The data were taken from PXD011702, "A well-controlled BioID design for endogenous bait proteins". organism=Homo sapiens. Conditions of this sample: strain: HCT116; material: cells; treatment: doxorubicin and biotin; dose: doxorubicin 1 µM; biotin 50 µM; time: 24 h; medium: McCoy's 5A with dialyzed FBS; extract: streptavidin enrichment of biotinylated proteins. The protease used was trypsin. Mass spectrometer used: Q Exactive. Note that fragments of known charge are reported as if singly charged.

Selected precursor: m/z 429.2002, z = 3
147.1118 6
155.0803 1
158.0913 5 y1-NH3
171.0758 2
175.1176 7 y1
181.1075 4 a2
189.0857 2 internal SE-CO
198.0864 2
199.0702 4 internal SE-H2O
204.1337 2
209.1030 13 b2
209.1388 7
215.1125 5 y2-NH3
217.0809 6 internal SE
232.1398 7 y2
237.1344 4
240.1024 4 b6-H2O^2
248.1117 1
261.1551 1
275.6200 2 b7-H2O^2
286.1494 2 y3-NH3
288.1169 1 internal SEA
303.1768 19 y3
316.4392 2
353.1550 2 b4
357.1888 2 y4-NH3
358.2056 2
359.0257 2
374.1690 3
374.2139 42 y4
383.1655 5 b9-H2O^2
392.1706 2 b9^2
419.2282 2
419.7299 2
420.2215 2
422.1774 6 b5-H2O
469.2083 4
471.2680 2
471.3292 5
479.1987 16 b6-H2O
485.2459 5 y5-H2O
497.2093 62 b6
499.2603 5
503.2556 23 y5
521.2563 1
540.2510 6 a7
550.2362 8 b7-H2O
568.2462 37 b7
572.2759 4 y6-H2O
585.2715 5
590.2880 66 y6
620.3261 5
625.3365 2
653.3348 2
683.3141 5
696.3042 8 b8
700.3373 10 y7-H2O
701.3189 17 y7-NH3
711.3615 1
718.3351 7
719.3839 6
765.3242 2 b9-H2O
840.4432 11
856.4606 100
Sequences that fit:
  HASGSGAQSEAAGR - secure
Molecular formula: C49H80N20O21 | Matched intensity: 67% | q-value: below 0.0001 | Species: Homo sapiens | Cleavage: one end was not made by the enzyme | Stretches of unproven order: H1-A2, S3-G4, S5-G6